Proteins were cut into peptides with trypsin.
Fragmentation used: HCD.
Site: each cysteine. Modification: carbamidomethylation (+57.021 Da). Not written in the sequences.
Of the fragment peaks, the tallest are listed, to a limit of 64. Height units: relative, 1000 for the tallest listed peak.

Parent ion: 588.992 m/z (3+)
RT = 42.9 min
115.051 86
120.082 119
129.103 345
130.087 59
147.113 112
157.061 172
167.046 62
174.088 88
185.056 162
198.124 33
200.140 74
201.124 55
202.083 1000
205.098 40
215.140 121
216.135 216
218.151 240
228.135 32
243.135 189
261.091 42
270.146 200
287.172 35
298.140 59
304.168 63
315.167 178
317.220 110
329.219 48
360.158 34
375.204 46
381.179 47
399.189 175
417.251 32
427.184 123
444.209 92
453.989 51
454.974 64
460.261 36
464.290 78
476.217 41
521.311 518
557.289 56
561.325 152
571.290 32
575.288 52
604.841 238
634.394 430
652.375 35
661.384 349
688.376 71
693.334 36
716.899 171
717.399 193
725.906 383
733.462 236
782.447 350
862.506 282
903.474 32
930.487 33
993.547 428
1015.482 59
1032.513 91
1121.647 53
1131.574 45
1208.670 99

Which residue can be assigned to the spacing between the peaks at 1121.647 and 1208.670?
Here the gap is 87.023, a match for serine (S) with its residue mass of 87.032.

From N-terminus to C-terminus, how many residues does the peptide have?
The peptide has 16 residues.

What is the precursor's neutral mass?
The value is 1763.954 Da, the product of (m/z − 1.00728) and 3.

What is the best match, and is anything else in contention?
SNLEISKMEVLGFVAK
How sure: 99%

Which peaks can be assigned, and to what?
120.082 -> F immonium | 129.103 -> y1-H2O | 130.087 -> y1-NH3 | 147.113 -> y1 | 174.088 -> a2 | 185.056 -> b2-NH3 | 198.124 -> SK-H2O internal | 200.140 -> y2-H2O | 201.124 -> y2-NH3 | 202.083 -> b2 | 205.098 -> GF internal | 215.140 -> LE-CO internal | 216.135 -> SK internal | 218.151 -> y2 | 228.135 -> NL internal | 243.135 -> LE internal | 261.091 -> ME internal | 287.172 -> a3 | 298.140 -> b3-NH3 | 304.168 -> GFV internal | 315.167 -> b3 | 317.220 -> y3 | 329.219 -> ISK internal | 360.158 -> MEV internal | 375.204 -> GFVA internal | 417.251 -> VLGF internal | 427.184 -> b4-NH3 | 444.209 -> b4 | 460.261 -> ISKM internal | 464.290 -> y4 | 476.217 -> SKME internal | 521.311 -> y5 | 557.289 -> b5 | 561.325 -> y10++ | 604.841 -> y11++ | 634.394 -> y6 | 652.375 -> y12-H2O++ | 661.384 -> y12++ | 716.899 -> y13-H2O++ | 717.399 -> y13-H2O++ M+1 | 725.906 -> y13++ | 733.462 -> y7 | 782.447 -> y14++ | 862.506 -> y8 | 993.547 -> y9 | 1015.482 -> b9-NH3 | 1032.513 -> b9 | 1121.647 -> y10 | 1131.574 -> b10 | 1208.670 -> y11

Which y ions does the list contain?
y1, y2, y3, y4, y5, y6, y7, y8, y9, y10, y11, y12, y13 and y14.

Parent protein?
Melanoma-associated antigen F1 (MAGEF1, Q9HAY2), residues 245 to 260.

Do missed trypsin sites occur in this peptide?
missed=1; after K7.

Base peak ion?
The ion at m/z 202.083 is b2, corresponding to the first 2 residues (SN), charge 1+.